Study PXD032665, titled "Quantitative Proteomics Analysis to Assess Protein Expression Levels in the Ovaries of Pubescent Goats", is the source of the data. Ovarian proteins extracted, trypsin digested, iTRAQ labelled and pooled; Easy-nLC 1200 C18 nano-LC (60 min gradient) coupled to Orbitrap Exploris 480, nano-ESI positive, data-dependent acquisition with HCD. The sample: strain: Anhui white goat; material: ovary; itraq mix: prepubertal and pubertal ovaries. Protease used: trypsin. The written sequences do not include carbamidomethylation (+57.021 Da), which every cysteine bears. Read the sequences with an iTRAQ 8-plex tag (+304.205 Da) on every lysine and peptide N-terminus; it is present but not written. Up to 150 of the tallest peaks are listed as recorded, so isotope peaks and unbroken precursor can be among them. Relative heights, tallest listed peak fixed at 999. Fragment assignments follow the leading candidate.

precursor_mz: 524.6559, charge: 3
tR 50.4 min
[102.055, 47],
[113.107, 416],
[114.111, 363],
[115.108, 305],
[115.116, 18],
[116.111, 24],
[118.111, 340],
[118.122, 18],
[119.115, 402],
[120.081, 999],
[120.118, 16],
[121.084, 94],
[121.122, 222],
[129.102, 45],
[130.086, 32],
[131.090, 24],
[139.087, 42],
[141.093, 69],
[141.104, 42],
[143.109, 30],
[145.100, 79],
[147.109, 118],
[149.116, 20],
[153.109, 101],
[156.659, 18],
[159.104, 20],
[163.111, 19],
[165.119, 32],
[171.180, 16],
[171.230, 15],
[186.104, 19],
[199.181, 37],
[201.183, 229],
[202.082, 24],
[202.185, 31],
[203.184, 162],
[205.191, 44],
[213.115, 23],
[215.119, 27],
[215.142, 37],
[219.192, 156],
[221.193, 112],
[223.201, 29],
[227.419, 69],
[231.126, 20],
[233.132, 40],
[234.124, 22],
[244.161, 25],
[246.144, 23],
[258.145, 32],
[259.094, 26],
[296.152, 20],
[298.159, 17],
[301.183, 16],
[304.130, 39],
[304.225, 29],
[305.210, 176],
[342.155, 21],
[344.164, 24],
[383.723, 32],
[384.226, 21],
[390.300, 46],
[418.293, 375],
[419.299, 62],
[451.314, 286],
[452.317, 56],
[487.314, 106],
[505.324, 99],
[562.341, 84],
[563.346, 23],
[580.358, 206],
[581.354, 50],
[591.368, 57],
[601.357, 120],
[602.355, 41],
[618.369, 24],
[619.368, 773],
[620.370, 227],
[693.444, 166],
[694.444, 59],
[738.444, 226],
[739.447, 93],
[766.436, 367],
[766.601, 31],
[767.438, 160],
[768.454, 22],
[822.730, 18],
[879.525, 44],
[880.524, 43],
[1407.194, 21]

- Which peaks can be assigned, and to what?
  451.314 y1
580.358 y2
693.444 y3
418.293 b1
505.324 b2
619.368 b3
766.436 b4
879.525 b5
562.341 y2-H2O
487.314 b2-H2O
601.357 b3-H2O
390.300 a1
591.368 a3
738.444 a4
202.082 internal SN
102.055 imm E
305.210 whole tag
113.107 tag reporter
114.111 tag reporter
115.108 tag reporter
115.116 tag reporter
116.111 tag reporter
118.111 tag reporter
118.122 tag reporter
119.115 tag reporter
120.118 tag reporter
121.122 tag reporter
419.299 b1 isotope
452.317 y1 isotope
563.346 y2-H2O isotope
602.355 b3-H2O isotope
620.370 b3 isotope
694.444 y3 isotope
739.447 a4 isotope
767.438 b4 isotope
880.524 b5 isotope

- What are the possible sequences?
  ISNFLLEK
How sure: 99%

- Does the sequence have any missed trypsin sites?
  No.

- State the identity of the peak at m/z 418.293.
  The ion observed at m/z 418.293 is b1. It represents the first residue (I), charge 1+.

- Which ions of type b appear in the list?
  b1, b2, b3, b4 and b5.